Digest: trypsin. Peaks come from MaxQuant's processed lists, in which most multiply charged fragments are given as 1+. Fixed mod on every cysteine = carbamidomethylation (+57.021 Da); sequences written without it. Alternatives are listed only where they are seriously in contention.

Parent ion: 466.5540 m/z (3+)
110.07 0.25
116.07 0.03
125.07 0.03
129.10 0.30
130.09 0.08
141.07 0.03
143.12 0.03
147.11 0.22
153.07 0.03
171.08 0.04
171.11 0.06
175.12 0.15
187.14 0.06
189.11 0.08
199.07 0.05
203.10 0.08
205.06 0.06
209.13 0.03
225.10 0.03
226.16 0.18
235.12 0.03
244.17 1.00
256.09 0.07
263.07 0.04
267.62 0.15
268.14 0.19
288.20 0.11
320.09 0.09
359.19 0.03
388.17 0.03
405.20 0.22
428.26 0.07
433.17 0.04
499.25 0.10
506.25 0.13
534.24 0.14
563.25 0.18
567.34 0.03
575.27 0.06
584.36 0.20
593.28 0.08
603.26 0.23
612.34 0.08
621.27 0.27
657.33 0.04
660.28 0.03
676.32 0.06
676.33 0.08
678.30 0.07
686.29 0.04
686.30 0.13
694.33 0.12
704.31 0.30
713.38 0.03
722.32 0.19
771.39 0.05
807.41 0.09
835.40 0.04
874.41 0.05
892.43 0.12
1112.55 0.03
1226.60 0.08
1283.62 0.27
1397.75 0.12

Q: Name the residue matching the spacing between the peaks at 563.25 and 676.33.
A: Observed difference: 113.08. Matching residue: leucine or isoleucine (L/I). Residue mass: 113.08.

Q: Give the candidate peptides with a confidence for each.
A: (pyro)-QRHESTLGM(ox)DPK
Certainty: almost certain

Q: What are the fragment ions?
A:
ion	m/z
imm(H)	110.07
y1-18	129.10
y1-17	130.09
internal LG-28	143.12
y1	147.11
internal LG	171.11
b3^2+	203.10
internal GM(ox)	205.06
y2-18	226.16
y2	244.17
internal M(ox)D	263.07
b4^2+	267.62
b2	268.14
internal GM(ox)D	320.09
y3	359.19
b3-17	388.17
b3	405.20
internal LGM(ox)D	433.17
y5-64	499.25
a4	506.25
b4	534.24
y5	563.25
a5	593.28
b5-18	603.26
y6-64	612.34
b5	621.27
y6	676.33
a6	694.33
b6-18	704.31
y7-64	713.38
b6	722.32
a7	807.41
b7	835.40
b8-18	874.41
b8	892.43

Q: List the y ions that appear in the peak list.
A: y1, y2, y3, y5 and y6.

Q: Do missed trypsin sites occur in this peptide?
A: Count: 1. Location: after R2.